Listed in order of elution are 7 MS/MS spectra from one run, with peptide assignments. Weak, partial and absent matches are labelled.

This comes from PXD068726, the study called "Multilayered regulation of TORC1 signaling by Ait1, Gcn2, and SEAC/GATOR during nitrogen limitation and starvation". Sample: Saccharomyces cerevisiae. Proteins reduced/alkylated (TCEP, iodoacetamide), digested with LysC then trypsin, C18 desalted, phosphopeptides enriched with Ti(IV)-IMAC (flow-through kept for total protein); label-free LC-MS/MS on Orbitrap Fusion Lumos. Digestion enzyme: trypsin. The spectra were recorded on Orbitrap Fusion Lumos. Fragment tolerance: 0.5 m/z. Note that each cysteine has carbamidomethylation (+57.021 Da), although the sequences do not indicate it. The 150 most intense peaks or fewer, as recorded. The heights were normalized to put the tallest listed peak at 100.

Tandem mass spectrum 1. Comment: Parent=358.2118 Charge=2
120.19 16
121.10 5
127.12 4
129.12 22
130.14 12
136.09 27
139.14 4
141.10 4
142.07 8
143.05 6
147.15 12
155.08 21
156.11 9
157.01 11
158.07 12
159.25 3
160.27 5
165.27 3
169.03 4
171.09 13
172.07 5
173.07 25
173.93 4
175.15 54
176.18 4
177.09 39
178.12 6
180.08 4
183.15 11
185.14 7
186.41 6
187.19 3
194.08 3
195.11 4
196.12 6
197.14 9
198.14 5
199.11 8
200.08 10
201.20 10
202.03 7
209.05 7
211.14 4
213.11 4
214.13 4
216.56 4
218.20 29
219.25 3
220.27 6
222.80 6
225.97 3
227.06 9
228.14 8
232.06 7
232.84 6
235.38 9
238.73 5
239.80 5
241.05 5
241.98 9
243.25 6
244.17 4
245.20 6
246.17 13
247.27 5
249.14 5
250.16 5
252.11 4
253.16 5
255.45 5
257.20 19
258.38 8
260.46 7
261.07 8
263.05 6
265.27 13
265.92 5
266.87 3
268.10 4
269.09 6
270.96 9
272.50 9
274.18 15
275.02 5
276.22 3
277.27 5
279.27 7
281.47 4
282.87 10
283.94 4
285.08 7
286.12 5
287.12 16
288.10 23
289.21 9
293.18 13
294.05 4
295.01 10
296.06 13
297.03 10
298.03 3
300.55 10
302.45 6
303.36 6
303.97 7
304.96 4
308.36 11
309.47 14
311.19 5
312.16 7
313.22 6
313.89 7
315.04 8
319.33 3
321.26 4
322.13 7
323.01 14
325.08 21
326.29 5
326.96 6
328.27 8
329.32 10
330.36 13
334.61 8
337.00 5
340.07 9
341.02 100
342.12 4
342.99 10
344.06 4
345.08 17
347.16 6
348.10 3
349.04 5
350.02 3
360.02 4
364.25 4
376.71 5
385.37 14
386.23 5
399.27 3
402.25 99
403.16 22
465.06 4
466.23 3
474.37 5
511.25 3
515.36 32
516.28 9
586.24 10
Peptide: EALGAVR (99%)
Mods: none
Precursor error: +9.2 ppm
Bond coverage: 4 of 6
Source protein: Imidazoleglycerol-phosphate dehydratase (HIS3, P06633)
Location: 106-112
Fragment annotation: 158.07 [y1-NH3]; 173.07 [a2]; 175.15 [y1]; 183.15 [b2-H2O]; 257.20 [y2-NH3]; 274.18 [y2]; 402.25 [y4]; 403.16 [y4 iso1]; 515.36 [y5]; 516.28 [y5 iso1]

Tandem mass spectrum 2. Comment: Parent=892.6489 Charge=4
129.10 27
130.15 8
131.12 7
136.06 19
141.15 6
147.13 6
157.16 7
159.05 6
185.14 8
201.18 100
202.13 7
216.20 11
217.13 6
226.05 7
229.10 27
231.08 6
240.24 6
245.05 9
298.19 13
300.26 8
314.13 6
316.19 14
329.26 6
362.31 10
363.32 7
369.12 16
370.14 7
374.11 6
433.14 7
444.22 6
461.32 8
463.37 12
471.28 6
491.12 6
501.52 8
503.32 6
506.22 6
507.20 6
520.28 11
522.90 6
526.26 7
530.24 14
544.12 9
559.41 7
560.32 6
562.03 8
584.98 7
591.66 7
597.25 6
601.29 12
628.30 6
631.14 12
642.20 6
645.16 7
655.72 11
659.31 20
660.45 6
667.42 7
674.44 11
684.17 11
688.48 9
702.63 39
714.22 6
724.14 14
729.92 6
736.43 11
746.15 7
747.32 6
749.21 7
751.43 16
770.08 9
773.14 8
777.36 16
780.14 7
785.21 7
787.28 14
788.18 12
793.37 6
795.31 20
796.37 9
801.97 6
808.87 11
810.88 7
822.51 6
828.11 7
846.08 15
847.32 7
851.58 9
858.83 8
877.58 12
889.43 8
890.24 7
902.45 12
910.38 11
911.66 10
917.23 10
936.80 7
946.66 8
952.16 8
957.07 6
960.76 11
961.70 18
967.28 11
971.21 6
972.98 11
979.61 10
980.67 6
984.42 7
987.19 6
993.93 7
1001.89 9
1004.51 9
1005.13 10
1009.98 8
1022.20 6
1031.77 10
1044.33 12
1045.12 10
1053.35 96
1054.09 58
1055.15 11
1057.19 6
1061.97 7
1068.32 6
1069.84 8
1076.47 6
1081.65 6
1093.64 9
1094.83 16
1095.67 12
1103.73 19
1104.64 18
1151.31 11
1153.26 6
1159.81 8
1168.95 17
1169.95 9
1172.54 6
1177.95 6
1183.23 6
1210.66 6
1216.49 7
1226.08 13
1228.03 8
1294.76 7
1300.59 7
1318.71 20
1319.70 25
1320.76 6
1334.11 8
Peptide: DISANTTTS[+79.9663]FDETPSTEDEKPKSEGAEEESKK (30%) or DISANTTTSFDET[+79.9663]PSTEDEKPKSEGAEEESKK (25%) or DISANTT[+79.9663]TSFDETPSTEDEKPKSEGAEEESKK (15%) or DISANTTT[+79.9663]SFDETPSTEDEKPKSEGAEEESKK (15%)
Source protein: Uncharacterized protein YPR148C (YPR148C, Q06523)
Location: 306-337
Fragment annotation under the best match: 147.13 [y1]; 201.18 [a2]; 229.10 [b2]; 298.19 [b3-H2O]; 316.19 [b3]; 362.31 [y3]; 369.12 [b4-H2O]; 702.63 [y19³⁺]; 724.14 [y13²⁺]; 846.08 [y15²⁺]; 877.58 [y8]; 910.38 [y16²⁺]; 1004.51 [y18²⁺]; 1053.35 [y19²⁺]; 1093.64 [y10]; 1103.73 [y20²⁺]; 1318.71 [y12]

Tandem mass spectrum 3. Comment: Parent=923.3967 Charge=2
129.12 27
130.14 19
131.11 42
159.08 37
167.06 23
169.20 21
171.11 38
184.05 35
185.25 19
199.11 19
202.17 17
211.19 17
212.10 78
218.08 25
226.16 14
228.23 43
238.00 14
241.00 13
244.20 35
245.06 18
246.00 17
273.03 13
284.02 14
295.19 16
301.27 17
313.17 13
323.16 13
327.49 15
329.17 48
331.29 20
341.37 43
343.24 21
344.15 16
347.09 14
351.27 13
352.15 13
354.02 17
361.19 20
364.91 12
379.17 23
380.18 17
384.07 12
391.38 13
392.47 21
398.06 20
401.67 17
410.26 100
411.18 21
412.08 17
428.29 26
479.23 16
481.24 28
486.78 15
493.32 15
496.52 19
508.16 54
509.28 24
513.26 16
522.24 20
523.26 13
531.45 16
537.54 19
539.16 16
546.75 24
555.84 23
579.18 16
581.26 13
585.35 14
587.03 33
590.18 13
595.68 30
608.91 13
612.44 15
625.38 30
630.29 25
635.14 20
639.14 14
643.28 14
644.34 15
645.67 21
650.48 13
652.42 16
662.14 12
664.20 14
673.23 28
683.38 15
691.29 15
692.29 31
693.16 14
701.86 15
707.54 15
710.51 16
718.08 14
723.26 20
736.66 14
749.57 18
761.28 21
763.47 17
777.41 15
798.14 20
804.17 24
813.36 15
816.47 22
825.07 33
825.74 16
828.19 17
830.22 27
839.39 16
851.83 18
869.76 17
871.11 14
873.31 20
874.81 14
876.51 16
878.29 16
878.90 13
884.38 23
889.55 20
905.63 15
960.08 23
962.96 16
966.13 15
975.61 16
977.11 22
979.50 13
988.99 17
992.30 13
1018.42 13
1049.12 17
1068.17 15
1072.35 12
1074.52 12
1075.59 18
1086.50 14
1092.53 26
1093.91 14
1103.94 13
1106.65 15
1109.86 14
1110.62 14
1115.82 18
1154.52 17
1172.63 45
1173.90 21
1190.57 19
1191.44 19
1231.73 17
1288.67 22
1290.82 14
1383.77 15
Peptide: SASTPNPS[+79.9663]ASSSLAPS[+79.9663]PK (35%) or SASTPNPSAS[+79.9663]SSLAPS[+79.9663]PK (25%) or SASTPNPSASSS[+79.9663]LAPS[+79.9663]PK (15%) or SASTPNPSASS[+79.9663]SLAPS[+79.9663]PK (10%)
Source protein: GLC7-interacting protein 4 (GIP4, P39732)
Location: 594-611
Fragment annotation under the best match: 129.12 [y1-H2O]; 131.11 [a2]; 159.08 [b2]; 218.08 [a3]; 226.16 [y2-H2O]; 228.23 [b3-H2O]; 244.20 [y2]; 313.17 [y3-H3PO4]; 329.17 [b4-H2O]; 347.09 [b4]; 410.26 [y4-H3PO4]; 481.24 [y5-H3PO4]; 508.16 [y4]; 509.28 [y4 iso1]; 579.18 [y5]; 692.29 [y6]; 693.16 [y6 iso1]; 1154.52 [b12]; 1190.57 [y12-H3PO4]; 1288.67 [y12]

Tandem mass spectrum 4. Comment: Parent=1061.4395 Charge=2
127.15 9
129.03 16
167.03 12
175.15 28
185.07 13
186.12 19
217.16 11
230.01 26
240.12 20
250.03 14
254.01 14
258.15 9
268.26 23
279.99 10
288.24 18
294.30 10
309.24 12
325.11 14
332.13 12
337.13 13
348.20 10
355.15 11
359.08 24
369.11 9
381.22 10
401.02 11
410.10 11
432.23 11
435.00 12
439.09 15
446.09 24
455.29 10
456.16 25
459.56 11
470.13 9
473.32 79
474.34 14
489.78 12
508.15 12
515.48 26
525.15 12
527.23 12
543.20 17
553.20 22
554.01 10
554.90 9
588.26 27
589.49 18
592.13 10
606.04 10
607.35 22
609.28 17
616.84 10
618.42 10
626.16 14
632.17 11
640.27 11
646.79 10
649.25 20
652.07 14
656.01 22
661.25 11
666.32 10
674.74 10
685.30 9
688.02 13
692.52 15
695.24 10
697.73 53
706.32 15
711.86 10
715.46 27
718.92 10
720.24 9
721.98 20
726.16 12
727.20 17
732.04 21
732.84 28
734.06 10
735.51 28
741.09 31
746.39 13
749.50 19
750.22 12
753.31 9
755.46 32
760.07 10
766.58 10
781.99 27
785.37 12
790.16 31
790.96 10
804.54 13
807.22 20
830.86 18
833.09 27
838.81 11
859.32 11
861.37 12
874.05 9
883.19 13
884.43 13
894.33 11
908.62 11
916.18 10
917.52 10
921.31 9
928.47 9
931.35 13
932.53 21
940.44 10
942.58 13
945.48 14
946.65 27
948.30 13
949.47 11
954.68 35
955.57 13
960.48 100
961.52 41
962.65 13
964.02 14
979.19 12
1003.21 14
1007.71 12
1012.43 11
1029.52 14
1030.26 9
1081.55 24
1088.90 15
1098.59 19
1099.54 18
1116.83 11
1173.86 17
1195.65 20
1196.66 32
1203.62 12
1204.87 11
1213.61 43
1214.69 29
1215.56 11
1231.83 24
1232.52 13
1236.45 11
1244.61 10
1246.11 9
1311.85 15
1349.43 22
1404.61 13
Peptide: NDESPST[+79.9663]PSS[+79.9663]PKFDQGLR (80%) or NDESPS[+79.9663]TPSS[+79.9663]PKFDQGLR (10%)
Source protein: Protein SKG3 (SKG3, Q06315)
Location: 22-39
Fragment annotation under the best match: 175.15 [y1]; 230.01 [b2]; 288.24 [y2]; 359.08 [b3]; 446.09 [b4]; 455.29 [y4-H2O]; 473.32 [y4]; 474.34 [y4 iso1]; 525.15 [b5-H2O]; 543.20 [b5]; 588.26 [y5]; 697.73 [y12-H3PO4²⁺]; 735.51 [y6]; 790.16 [y14-H3PO4²⁺ or y13²⁺]; 960.48 [y8]; 961.52 [y8 iso1]; 1029.52 [y9-H3PO4]; 1213.61 [y11-H3PO4]

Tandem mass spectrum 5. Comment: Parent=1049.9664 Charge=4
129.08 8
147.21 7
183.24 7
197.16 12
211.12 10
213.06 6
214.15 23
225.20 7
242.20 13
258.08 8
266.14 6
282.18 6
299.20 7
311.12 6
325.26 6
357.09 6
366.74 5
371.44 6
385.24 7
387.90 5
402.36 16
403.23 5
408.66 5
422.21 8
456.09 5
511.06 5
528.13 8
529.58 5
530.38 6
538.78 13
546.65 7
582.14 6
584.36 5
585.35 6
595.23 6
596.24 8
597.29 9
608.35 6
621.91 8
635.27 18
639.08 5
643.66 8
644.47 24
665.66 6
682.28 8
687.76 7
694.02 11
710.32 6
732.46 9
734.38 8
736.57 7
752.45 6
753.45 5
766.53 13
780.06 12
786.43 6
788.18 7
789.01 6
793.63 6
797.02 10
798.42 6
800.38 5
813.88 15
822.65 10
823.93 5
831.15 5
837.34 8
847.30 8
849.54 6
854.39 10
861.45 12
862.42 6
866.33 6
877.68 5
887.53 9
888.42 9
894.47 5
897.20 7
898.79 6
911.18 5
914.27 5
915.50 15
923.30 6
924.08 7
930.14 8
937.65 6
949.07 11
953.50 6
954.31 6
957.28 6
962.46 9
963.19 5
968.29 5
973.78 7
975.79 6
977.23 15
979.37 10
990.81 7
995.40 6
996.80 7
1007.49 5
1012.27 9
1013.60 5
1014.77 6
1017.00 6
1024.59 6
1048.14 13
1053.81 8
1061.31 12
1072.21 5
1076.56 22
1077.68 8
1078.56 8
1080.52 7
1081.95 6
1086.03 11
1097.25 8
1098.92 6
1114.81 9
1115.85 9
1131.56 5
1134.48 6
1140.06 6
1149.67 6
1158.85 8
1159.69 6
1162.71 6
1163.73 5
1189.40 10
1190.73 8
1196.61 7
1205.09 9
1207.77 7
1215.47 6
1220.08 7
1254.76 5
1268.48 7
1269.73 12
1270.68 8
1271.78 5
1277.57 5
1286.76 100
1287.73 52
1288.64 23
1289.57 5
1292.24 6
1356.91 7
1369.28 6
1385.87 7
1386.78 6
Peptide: QLGPPFEHASNNDNAGDT[+79.9663]EAES[+79.9663]LQEVPLNTETNDVRK (45%) or QLGPPFEHAS[+79.9663]NNDNAGDTEAES[+79.9663]LQEVPLNTETNDVRK (35%) or QLGPPFEHAS[+79.9663]NNDNAGDT[+79.9663]EAESLQEVPLNTETNDVRK (10%)
Source protein: Membrane-anchored lipid-binding protein LAM5 (LAM5, P43560)
Location: 22-58
Fragment annotation under the best match: 147.21 [y1]; 214.15 [a2]; 225.20 [b2-NH3]; 242.20 [b2]; 282.18 [b3-NH3]; 299.20 [b3]; 402.36 [y3]; 403.23 [y3 iso1]; 538.78 [y9²⁺]; 732.46 [y6]; 797.02 [b15²⁺]; 861.45 [y7]; 862.42 [y7 iso1]; 888.42 [b8-H2O]; 962.46 [y8]; 1024.59 [b20-H3PO4²⁺]; 1076.56 [y9]; 1077.68 [y9 iso1]; 1286.76 [y11]; 1287.73 [y11 iso1]; 1385.87 [y12]; 1386.78 [y12 iso1]

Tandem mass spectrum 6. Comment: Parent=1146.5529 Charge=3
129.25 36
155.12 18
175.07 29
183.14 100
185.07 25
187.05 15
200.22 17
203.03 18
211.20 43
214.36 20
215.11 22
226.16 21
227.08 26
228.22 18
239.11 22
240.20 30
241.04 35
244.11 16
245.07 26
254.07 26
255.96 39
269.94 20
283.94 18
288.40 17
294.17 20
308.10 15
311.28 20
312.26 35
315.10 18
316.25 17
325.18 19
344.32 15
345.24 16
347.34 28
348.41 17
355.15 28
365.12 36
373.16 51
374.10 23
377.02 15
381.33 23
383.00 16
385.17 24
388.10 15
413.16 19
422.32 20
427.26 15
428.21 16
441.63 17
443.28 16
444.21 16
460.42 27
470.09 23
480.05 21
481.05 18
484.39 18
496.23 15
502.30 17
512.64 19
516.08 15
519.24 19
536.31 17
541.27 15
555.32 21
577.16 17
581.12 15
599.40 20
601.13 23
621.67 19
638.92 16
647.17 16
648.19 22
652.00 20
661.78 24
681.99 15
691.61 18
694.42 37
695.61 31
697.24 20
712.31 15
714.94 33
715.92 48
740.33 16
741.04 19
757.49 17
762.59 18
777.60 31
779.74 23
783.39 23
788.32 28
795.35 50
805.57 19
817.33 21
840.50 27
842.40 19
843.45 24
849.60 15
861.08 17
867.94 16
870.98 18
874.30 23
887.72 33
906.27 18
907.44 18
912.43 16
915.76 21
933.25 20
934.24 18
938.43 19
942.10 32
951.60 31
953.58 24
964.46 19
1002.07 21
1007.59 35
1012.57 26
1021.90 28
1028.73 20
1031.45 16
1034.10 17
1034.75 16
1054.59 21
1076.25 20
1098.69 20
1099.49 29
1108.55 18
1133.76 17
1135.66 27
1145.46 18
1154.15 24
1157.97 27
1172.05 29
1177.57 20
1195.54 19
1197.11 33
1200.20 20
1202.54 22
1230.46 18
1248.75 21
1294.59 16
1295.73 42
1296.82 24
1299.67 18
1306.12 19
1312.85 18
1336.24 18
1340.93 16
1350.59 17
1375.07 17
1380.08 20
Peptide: ATTPIAPGVESASQSISST[+79.9663]PT[+79.9663]PVSTDTPLHTVK (20%) or ATTPIAPGVESASQSISS[+79.9663]T[+79.9663]PTPVSTDTPLHTVK (15%) or ATTPIAPGVESASQSISS[+79.9663]TPT[+79.9663]PVSTDTPLHTVK (15%) or ATTPIAPGVESASQSIS[+79.9663]ST[+79.9663]PTPVSTDTPLHTVK (15%)
Fragment annotation under the best match: 129.25 [y1-H2O]; 155.12 [b2-H2O]; 347.34 [y3]; 484.39 [y4 or b5]; 555.32 [b6]; 694.42 [y6]; 795.35 [y7]; 964.46 [y17²⁺]; 1098.69 [y10]; 1172.05 [y21²⁺]; 1294.59 [y12]

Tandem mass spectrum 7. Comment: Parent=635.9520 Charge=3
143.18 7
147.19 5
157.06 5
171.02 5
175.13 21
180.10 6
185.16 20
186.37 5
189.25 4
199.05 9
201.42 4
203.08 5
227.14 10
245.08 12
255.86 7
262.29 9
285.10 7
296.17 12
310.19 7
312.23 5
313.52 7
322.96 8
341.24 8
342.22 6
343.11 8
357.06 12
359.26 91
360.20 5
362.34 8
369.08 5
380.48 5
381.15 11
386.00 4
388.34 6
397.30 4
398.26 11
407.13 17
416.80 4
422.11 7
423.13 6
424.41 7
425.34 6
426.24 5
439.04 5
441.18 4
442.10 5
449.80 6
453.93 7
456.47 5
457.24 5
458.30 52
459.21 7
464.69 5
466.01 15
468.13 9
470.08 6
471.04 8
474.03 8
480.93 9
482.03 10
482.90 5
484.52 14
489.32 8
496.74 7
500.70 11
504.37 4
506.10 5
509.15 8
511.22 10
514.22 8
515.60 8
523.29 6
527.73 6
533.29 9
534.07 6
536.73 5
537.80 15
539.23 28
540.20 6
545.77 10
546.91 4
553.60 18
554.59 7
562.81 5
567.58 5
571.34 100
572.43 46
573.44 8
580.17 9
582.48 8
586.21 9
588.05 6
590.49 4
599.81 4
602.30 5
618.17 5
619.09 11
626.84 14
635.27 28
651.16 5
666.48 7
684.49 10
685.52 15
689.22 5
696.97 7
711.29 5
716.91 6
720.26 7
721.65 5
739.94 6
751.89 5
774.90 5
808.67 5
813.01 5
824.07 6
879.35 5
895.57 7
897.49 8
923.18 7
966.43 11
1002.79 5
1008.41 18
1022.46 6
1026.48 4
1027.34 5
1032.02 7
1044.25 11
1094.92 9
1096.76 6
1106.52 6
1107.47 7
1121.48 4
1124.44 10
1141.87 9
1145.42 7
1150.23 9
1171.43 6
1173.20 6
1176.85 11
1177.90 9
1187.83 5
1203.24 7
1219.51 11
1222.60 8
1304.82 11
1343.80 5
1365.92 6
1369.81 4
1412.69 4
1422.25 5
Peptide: IGADS[+79.9663]ISS[+79.9663]SDEILVPSR (25%) or IGADS[+79.9663]ISSS[+79.9663]DEILVPSR (25%) or IGADS[+79.9663]IS[+79.9663]SSDEILVPSR (20%) or IGADSISS[+79.9663]S[+79.9663]DEILVPSR (10%)
Source protein: High affinity cysteine transporter (YCT1, Q12235)
Location: 8-24
Fragment annotation under the best match: 175.13 [y1]; 245.08 [y2-NH3]; 262.29 [y2]; 341.24 [y3-H2O]; 357.06 [b4]; 359.26 [y3]; 360.20 [y3 iso1]; 458.30 [y4]; 459.21 [y4 iso1]; 539.23 [b6-H3PO4]; 540.20 [b6-H3PO4 iso1]; 571.34 [y5]; 572.43 [y5 iso1]; 666.48 [y6-H2O]; 684.49 [y6]; 1124.44 [b11-H3PO4]